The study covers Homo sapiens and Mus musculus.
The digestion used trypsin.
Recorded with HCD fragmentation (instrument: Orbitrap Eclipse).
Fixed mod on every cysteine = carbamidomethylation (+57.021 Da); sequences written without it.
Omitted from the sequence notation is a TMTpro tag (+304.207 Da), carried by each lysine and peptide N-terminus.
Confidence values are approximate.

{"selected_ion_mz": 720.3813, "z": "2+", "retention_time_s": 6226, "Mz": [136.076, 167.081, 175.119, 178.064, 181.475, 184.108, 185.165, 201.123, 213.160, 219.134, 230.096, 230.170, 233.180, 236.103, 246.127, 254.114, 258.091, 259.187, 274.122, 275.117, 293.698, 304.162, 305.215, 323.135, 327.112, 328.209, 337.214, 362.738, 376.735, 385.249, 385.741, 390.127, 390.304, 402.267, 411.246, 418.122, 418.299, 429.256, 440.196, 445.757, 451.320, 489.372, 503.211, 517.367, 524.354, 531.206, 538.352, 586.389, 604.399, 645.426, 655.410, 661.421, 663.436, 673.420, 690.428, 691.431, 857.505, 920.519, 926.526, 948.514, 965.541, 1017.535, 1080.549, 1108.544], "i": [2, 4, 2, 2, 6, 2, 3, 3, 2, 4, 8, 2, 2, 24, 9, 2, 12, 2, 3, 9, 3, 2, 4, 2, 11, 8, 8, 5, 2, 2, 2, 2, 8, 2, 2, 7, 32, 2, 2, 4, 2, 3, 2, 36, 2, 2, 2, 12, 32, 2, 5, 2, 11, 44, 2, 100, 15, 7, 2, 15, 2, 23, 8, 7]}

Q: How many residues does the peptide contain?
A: It contains 10 residues.

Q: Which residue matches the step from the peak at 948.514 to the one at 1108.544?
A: Observed difference: 160.030. Matching residue: cysteine (C) with carbamidomethylation. Residue mass: 160.031.

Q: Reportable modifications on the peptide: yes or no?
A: No, none to report.

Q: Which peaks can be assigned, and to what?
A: 185.165 internal-IV-28 | 201.123 y2-18 | 213.160 internal-IV | 219.134 y2 | 230.096 internal-PC-28 | 246.127 internal-CI-28 | 258.091 internal-PC | 274.122 internal-CI | 305.215 tag ion | 390.304 a1 | 418.122 internal-PCC | 418.299 b1 | 489.372 a2 | 517.367 b2 | 531.206 internal-PCCI | 586.389 b3-18 | 604.399 b3 | 663.436 a4 | 673.420 b4-18 | 691.431 b4 | 920.519 a6 | 948.514 b6 | 1080.549 a7 | 1108.544 b7

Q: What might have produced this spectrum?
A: LVSSPCCIVT - high, 99%

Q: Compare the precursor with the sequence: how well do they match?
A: The m/z calculates to 720.3815, so the error is -0.3 ppm.

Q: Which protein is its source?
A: Heat shock protein HSP 90-beta (HSP90AB1, P08238, Homo sapiens), residues 584 to 593 (not unique: other genes encoding it, 2).

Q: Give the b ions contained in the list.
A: b1, b2, b3, b4, b6 and b7.

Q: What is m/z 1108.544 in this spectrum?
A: The peak at m/z 1108.544 comes from b7, that is, the first 7 residues (LVSSPCC), charge 1+.